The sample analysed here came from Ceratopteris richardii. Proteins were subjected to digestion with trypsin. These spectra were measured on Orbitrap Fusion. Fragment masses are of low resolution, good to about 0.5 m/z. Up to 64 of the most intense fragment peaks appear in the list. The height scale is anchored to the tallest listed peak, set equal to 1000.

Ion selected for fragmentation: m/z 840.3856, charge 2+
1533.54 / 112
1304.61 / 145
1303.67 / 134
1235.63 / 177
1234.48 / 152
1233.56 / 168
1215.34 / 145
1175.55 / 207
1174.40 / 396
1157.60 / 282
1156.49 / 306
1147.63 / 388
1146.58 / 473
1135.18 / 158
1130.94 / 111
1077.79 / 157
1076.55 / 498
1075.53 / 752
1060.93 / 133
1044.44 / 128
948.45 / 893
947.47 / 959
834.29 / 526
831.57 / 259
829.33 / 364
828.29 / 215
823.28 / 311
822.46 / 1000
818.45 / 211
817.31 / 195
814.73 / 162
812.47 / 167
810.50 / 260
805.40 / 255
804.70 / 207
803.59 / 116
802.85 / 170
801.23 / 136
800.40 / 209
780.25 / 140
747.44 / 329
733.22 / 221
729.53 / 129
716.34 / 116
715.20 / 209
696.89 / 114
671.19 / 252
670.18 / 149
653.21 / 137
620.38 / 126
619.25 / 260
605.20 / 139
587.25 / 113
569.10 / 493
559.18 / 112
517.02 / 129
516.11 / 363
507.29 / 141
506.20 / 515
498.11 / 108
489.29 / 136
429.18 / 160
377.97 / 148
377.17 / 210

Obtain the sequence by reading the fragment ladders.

Given a precursor m/z of 840.3856 and a charge of 2+, the neutral mass equals 1678.757 Da.

y series (read from the C-terminus; start 19.018, water plus a proton):
y ion 377.17: +358.15 = an unresolved gap
y ion 506.20: +129.03 = E
y ion 619.25: +113.05 = L/I
y ion 747.44: +128.19 = K/Q
y ion 834.29: +86.85 = S
y ion 947.47: +113.18 = L/I
y ion 1075.53: +128.06 = K/Q
y ion 1146.58: +71.05 = A
y ion 1233.56: +86.98 = S
From the final y ion to the whole peptide (MH+): 446.20 = an unresolved gap

b series, N-terminal residue first, counted from a proton (1.007):
b ion 605.20: +604.19 = an unresolved gap
b ion 733.22: +128.02 = K/Q
b ion 1174.40: +441.18 = an unresolved gap
b ion 1303.67: +129.27 = E
b ion 1533.54: +229.87 = a gap that could be D + D, or E + T, or M + V
Last b ion to MH+ minus water: 128.21 = K/Q

Combined: [446.20]SA(K/Q)LS(K/Q)LE[229.87](K/Q). These steps give only the mass of each gap. L = Leu or Ile.

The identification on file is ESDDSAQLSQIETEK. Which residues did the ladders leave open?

ESDD accounts for the 446.20 gap (calc. 446.129).
TE accounts for the 229.87 gap (calc. 230.090).
Whole peptide: calculated 1678.753 Da, measured 1678.757.

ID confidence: secure
Identified fragments:
y3 377.17
y4 506.20
y5 619.25
y6 747.44
y7 834.29
y8 947.47
y9 1075.53
y10 1146.58
y11 1233.56
b6 605.20
b7 733.22
b11 1174.40
b12 1303.67
b14 1533.54
b4-H2O 429.18
b5-H2O 516.11
b6-H2O 587.25
b7-H2O 715.20
b8-H2O 828.29
b8-NH3 829.33
b10-NH3 1044.44
b11-H2O 1156.49
prec-H2O++ 831.57
y4 isotope 507.29
b5-H2O isotope 517.02
y5 isotope 620.38
b7-H2O isotope 716.34
y9 isotope 1076.55
y10 isotope 1147.63
b11-H2O isotope 1157.60
b11 isotope 1175.55
y11 isotope 1234.48